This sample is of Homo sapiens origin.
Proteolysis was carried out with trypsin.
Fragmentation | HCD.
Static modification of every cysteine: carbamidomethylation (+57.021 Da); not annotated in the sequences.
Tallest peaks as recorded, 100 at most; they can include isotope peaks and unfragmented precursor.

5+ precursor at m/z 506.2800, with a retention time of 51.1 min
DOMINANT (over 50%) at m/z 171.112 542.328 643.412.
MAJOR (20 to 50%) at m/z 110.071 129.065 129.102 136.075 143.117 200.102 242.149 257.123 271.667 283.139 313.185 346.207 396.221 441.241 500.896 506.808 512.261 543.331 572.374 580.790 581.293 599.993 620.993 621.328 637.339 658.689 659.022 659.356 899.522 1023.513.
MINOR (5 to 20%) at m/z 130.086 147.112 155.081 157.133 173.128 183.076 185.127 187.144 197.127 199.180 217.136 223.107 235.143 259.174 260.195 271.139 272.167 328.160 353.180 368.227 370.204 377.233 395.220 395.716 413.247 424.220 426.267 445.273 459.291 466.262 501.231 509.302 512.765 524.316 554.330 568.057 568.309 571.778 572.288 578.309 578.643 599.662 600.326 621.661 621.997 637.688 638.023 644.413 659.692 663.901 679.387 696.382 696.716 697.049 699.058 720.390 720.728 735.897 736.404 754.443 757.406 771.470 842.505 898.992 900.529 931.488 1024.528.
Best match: LGAQALLGAAKM[+15.9949]LLHSEQHPGQLK
Estimated confidence: 0.99
Chemical formula: C111H187N33O32S
Precursor mass error: -4.1 ppm
Share of listed intensity explained: 57%
Cleavages seen: 15 of 23
From protein: Pyrroline-5-carboxylate reductase 1, mitochondrial (PYCR1, P32322)
Protein's organism: Homo sapiens
Neutral mass: 2526.364 Da
Order not shown by the fragments: L1-G2, G8-A9, A10-L13, S16-Q18, G21-Q22
What each peak is:
H immonium 110.07
y1-H2O 129.10
y1-NH3 130.09
a2 143.12
y1 147.11
b2 171.11
internal-GAA 200.10
b3 242.15
internal-GAQ 257.12
y2 260.20
internal-AQA 271.14
y5++ 271.67
y5++ isotope 272.17
internal-PGQ 283.14
internal-QAL 313.19
internal-GAQA 328.16
b4-NH3 353.18
b4 370.20
y7-NH3++ 395.72
internal-PGQL 396.22
a5 413.25
b5-NH3 424.22
internal-QALL 426.27
b5 441.24
y4 445.27
y9++ 512.26
y9++ isotope 512.77
y5 542.33
y5 isotope 543.33
b6 554.33
y15+++ 578.31
y15+++ isotope 578.64
y10++ 580.79
y10++ isotope 581.29
y17+++ 620.99
y17+++ isotope 621.33
y17+++ 2nd isotope 621.66
y17+++ 3rd isotope 622.00
y11++ 637.34
y18+++ 658.69
y18+++ isotope 659.02
y18+++ 2nd isotope 659.36
y18+++ 3rd isotope 659.69
y6 679.39
y19+++ 696.38
y19+++ isotope 696.72
y19+++ 2nd isotope 697.05
y9 1023.51